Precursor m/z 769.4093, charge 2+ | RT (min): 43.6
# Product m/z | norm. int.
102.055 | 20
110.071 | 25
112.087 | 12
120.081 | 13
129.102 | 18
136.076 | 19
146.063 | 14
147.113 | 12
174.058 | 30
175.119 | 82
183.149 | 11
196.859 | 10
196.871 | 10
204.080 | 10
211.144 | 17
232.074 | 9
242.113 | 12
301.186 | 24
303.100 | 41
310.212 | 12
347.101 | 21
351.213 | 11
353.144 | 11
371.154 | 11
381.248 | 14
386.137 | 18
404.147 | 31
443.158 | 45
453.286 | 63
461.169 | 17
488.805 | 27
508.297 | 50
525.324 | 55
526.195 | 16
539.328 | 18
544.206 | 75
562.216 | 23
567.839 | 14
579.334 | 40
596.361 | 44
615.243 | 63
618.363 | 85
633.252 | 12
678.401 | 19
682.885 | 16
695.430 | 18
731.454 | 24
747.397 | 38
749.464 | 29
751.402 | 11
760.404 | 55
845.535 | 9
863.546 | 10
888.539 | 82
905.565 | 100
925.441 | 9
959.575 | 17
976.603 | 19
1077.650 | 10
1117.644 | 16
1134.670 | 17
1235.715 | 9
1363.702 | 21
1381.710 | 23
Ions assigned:
  175.119 y1
  525.324 y4
  596.361 y5
  695.430 y6
  905.565 y8
  453.286 y8^2+
  976.603 y9
  488.805 y9^2+
  1077.650 y10
  539.328 y10^2+
  1134.670 y11
  567.839 y11^2+
  1235.715 y12
  618.363 y12^2+
  682.885 y13^2+
  174.058 b1
  303.100 b2
  404.147 b3
  461.169 b4
  562.216 b5
  633.252 b6
  1363.702 b13
  508.297 y4-NH3
  579.334 y5-NH3
  678.401 y6-NH3
  888.539 y8-NH3
  959.575 y9-NH3
  1117.644 y11-NH3
  386.137 b3-H2O
  443.158 b4-H2O
  544.206 b5-H2O
  615.243 b6-H2O
  146.063 a1
  760.404 precursor-H2O^2+
  183.149 internal PL-CO
  211.144 internal PL
  310.212 internal PLV
  351.213 internal PPR
  381.248 internal APLV
  102.055 immonium E
  112.087 immonium R-NH3
Proposed sequence: [Acetyl]-METGTAPLVAPPRR
ID confidence: 99%
Elemental formula: C66H112N20O20S
Calculated monoisotopic mass: 1536.8082 Da
Precursor mass error: -2.7 ppm
Bonds covered: 10 of 13
Protein match: TBC1 domain family member 10B (TBC1D10B, Q4KMP7)
Position in protein: 1-14
Observed mass: 1536.804 Da
Order not shown by the fragments: P7-L8, P11-R13

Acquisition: Derived from Homo sapiens. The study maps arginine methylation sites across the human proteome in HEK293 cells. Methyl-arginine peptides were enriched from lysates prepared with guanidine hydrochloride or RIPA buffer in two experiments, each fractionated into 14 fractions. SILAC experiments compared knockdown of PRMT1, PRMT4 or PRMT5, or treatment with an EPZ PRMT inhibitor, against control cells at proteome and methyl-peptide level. The sample: strain: HEK293; material: cells; extract: total proteome; method: SILAC labelling; fraction: 02. Enzymatic digestion was performed using trypsin. For these spectra the fragmentation method was HCD.